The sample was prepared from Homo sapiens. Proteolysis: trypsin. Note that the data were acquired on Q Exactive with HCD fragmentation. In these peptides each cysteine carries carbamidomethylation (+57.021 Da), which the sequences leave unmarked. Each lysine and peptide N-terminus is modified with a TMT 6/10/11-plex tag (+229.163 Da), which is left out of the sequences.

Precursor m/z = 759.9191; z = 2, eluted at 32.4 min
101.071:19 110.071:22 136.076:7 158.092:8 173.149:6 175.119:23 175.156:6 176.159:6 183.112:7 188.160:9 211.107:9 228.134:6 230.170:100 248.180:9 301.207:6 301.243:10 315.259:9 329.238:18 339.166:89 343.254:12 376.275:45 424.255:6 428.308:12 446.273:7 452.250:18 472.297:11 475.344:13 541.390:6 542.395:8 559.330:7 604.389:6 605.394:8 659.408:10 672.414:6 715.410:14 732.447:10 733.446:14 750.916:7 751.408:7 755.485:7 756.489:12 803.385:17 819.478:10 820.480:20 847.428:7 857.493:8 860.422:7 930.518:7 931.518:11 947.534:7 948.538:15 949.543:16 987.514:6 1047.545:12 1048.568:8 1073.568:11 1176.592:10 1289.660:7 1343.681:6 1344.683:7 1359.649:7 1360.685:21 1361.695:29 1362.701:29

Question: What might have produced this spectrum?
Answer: LESLGQSELASR [high, 99%]

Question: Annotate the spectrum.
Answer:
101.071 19 Imm-Q
110.071 22 ?
136.076 7 ?
158.092 8 y1-NH3
173.149 6 ?
175.119 23 y1
175.156 6 ?
176.159 6 ?
183.112 7 ?
188.160 9 ?
211.107 9 ?
228.134 6 ?
230.170 100 whole tag
248.180 9 ?
301.207 6 ?
301.243 10 ?
315.259 9 a1
329.238 18 ?
339.166 89 ?
343.254 12 b1
376.275 45 ?
424.255 6 ?
428.308 12 ?
446.273 7 y4
452.250 18 ?
472.297 11 b2
475.344 13 ?
541.390 6 ?
542.395 8 ?
559.330 7 b3
604.389 6 ?
605.394 8 ?
659.408 10 ?
672.414 6 b4
715.410 14 ?
732.447 10 ?
733.446 14 ?
750.916 7 precursor-H2O^2
751.408 7 precursor-NH3^2
755.485 7 ?
756.489 12 ?
803.385 17 ?
819.478 10 ?
820.480 20 ?
847.428 7 y8
857.493 8 b6
860.422 7 ?
930.518 7 ?
931.518 11 ?
947.534 7 ?
948.538 15 ?
949.543 16 ?
987.514 6 ?
1047.545 12 y10
1048.568 8 ?
1073.568 11 b8
1176.592 10 y11
1289.660 7 ?
1343.681 6 ?
1344.683 7 ?
1359.649 7 ?
1360.685 21 ?
1361.695 29 ?
1362.701 29 ?